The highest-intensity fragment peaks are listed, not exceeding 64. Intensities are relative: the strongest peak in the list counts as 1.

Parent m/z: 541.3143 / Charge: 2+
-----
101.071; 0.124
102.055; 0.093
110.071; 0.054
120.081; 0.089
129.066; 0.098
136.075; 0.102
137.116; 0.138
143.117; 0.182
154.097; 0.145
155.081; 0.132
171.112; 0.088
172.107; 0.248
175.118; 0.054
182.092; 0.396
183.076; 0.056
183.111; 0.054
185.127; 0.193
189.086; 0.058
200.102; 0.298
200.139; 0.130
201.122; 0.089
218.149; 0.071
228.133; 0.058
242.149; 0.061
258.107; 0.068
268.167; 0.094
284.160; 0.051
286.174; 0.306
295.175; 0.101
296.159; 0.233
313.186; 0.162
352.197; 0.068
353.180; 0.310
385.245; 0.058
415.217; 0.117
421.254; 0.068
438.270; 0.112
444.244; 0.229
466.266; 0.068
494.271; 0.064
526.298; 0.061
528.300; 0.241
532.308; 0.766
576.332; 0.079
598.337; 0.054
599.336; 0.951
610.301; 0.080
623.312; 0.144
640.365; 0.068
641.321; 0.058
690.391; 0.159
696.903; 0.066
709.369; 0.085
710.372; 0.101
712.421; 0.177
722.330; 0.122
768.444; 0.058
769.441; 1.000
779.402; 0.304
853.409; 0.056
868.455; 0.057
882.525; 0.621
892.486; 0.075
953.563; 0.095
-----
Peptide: no peptide assigned
Measured neutral mass: 1080.614 Da

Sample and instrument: Organism of origin: Homo sapiens. Fragmentation technique: HCD.